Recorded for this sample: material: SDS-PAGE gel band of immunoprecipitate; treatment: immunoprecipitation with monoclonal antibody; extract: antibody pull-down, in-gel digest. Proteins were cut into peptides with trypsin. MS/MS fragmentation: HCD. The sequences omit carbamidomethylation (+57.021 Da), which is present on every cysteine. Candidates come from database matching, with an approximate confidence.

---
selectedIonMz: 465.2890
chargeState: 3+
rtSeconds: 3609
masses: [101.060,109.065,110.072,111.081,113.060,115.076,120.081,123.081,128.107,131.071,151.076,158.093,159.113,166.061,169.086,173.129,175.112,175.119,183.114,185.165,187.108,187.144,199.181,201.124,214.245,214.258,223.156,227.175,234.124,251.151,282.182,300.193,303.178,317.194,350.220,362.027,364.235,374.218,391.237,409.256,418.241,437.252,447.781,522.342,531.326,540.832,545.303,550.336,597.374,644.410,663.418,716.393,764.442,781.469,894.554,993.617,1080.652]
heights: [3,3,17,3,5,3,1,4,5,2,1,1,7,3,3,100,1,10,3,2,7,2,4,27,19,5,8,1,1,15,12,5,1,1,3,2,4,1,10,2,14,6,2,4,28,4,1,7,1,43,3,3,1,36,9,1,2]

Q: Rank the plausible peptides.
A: SLISVIHLITAAR (99%)

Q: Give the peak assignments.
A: 173.129 (a2+), 644.410 (y6+), 781.469 (y7+), 531.326 (y5+), 201.124 (b2+), 110.072 (immonium H), 251.151 (int IH), 418.241 (y4+), 282.182 (int ISV-H2O), 391.237 (y7++), 175.119 (y1+), 894.554 (y8+), 223.156 (int IH-CO), 159.113 (int SV-CO), 187.108 (int SV), 437.252 (int SVIH), 300.193 (int ISV), 364.235 (int IHL), 540.832 (y10++), 199.181 (int LI-CO), 183.114 (b2-H2O+), 350.220 (int VIH), 447.781 (y8++), 1080.652 (y10+), 317.194 (y3+), 227.175 (int LI), 993.617 (y9+), 764.442 (y7-NH3+), 158.093 (y1-NH3+), 597.374 (y11++)

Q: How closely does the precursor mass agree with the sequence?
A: With a calculated m/z of 465.2890, the error comes to -0.1 ppm.